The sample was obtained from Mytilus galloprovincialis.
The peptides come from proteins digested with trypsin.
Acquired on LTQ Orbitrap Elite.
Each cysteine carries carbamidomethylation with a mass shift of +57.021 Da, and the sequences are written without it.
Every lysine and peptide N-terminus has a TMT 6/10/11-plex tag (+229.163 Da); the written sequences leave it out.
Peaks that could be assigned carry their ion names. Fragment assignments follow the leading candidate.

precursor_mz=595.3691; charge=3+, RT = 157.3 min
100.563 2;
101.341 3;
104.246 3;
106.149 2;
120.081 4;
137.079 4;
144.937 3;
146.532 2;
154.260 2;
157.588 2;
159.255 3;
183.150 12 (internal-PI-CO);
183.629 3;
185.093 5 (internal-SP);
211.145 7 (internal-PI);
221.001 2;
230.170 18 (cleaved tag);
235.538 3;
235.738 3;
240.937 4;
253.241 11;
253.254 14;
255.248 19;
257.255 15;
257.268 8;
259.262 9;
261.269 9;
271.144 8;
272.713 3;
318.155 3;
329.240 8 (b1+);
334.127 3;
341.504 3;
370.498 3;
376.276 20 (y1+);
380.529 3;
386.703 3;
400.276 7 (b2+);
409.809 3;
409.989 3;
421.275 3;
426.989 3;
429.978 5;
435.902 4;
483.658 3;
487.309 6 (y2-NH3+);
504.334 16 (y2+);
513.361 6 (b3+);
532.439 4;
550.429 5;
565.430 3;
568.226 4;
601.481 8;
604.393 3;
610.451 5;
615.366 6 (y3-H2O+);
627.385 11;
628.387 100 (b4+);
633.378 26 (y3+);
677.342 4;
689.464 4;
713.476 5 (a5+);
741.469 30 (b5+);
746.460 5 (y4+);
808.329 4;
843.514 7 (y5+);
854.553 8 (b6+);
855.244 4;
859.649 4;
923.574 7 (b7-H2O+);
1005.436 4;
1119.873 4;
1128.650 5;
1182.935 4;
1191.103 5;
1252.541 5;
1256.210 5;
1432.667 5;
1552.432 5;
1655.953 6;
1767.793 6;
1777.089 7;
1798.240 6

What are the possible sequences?
VALDLISPIEQK (confidence 99%)

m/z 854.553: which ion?
The ion at m/z 854.553 is b6+, corresponding to the first 6 residues (VALDLI), charge 1+.

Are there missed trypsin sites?
None were missed.